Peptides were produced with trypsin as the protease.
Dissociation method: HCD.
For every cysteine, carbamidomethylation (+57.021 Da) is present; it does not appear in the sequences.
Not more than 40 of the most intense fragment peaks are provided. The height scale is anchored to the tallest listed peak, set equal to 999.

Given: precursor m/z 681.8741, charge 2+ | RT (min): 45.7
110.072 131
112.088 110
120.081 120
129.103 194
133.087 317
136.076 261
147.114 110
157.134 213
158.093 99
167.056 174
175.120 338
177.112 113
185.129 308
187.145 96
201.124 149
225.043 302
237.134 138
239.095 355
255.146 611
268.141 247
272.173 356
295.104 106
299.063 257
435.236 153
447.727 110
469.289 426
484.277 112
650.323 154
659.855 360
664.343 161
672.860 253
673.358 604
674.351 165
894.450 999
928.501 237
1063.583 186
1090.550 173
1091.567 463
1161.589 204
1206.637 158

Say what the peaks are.
y7+ 894.45 | y2-NH3+ 255.15 | prec-NH3++ 673.36 | b10+ 1091.57 | b5+ 469.29 | y2+ 272.17 | y1+ 175.12 | b2+ 185.13 | Y immonium 136.08 | prec-H2O++ 672.86 | b9+ 928.50 | a2+ 157.13 | y10-NH3+ 1161.59 | y9-NH3+ 1090.55 | y5+ 650.32 | y3+ 435.24 | F immonium 120.08 | R-NH3 immonium 112.09 | y7++ 447.73 | y1-NH3+ 158.09

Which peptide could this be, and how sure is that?
LAAGRPFNTYPR
Probability correct: 99%

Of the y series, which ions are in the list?
y1, y2, y3, y5 and y7.